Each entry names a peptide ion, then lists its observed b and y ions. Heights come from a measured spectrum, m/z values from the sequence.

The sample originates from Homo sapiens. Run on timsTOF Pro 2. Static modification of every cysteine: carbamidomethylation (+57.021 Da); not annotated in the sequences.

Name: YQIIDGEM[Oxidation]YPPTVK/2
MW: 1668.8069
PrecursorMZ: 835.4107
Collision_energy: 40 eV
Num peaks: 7
347.2289 64 y3
541.3344 92 y5
633.3243 64 b5
1129.4871 50 b9
1152.5242 57 y10
1265.6083 60 y11
1378.6923 100 y12

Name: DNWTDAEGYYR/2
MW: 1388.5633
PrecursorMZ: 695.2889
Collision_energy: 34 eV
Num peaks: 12
230.0771 56 b2
338.1823 63 y2
416.1565 86 b3
517.2042 63 b4
558.2671 37 y4
632.2311 100 b5
687.3097 33 y5
703.2682 59 b6
758.3468 28 y6
873.3737 39 y7
974.4214 91 y8
1160.5007 10 y9

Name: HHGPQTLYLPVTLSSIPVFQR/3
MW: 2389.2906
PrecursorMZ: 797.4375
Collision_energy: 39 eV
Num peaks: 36
303.1775 7 y2
323.6872 25 y5^2
329.6564 32 b6^2
386.1985 15 b7^2
450.2459 14 y3
467.7301 18 b8^2
524.2722 17 b9^2
549.3143 4 y4
557.2579 10 b5
572.7985 13 b10^2
574.3271 12 y10^2
622.3328 25 b11^2
646.3671 100 y5
658.3056 10 b6
672.3877 12 y12^2
672.8566 38 b12^2
728.9297 13 y13^2
729.3986 12 b13^2
759.4512 7 y6
771.3896 10 b7
772.9146 38 b14^2
816.4307 11 b15^2
846.4832 6 y7
872.9727 11 b16^2
933.5153 48 y8
934.4530 28 b8
1046.5994 11 y9
1047.5370 36 b9
1108.5968 6 b20^2
1147.6470 14 y10
1243.6582 3 b11
1343.7682 5 y12
1344.7059 13 b12
1456.8522 13 y13
1457.7899 11 b13
1631.8540 5 b15

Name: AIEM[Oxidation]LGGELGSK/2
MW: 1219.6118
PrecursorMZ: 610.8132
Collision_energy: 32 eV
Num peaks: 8
314.1711 60 b3
404.2504 59 y4
574.2905 96 b5
590.3144 96 y6
647.3359 100 y7
760.4199 80 y8
907.4553 50 y9
1036.4979 71 y10

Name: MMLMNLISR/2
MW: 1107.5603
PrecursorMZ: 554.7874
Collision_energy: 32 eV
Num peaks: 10
262.1510 52 y2
263.0883 81 b2
375.2350 64 y3
376.1723 62 b3
488.3191 65 y4
507.2128 83 b4
602.3621 64 y5
733.4025 64 y6
846.4866 61 y7
977.5271 100 y8

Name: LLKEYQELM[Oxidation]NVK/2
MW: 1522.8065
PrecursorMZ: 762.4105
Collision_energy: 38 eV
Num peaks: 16
360.2242 70 y3
484.3130 40 b4
507.2596 67 y4
620.3436 50 y5
647.3763 69 b5
749.3862 61 y6
775.4349 83 b6
877.4448 56 y7
904.4775 34 b7
1017.5615 74 b8
1040.5081 100 y8
1164.5969 34 b9
1169.5507 59 y9
1278.6399 40 b10
1297.6456 18 y10
1377.7083 42 b11

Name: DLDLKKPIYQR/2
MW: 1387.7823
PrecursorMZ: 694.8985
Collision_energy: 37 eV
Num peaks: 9
344.1452 100 b3
457.2293 40 b4
579.3250 57 y4
585.3243 64 b5
676.3777 53 y5
713.4192 59 b6
804.4727 67 y6
932.5676 73 y7
1045.6517 48 y8

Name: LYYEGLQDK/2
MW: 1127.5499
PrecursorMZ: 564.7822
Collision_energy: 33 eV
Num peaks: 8
503.2824 50 y4
560.3038 35 y5
569.2606 54 b4
689.3464 100 y6
739.3661 43 b6
852.4098 25 y7
867.4247 27 b7
1015.4731 30 y8

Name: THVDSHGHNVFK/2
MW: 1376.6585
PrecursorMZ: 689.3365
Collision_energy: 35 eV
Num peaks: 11
239.1139 76 b2
453.2092 35 b4
507.2926 100 y4
540.2413 52 b5
677.3002 57 b6
701.3729 97 y6
838.4318 49 y7
925.4639 49 y8
1040.4908 59 y9
1084.4918 65 b10
1139.5592 94 y10

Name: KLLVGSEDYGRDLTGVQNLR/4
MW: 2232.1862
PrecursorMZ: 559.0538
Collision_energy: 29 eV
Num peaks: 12
454.3388 34 b4
530.3045 100 y4
598.3923 60 b6
686.3944 92 y6
696.3731 84 y12^2
723.8830 68 b13^2
727.4349 47 b7
753.8866 62 y13^2
787.4421 39 y7
802.9175 67 b15^2
842.4618 38 b8
1015.5531 69 y9

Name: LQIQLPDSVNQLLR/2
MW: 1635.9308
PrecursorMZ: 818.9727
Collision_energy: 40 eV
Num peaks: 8
242.1499 78 b2
355.2340 69 b3
483.2926 100 b4
596.3766 26 b5
1041.5687 69 y9
1154.6528 97 y10
1282.7114 45 y11
1395.7954 48 y12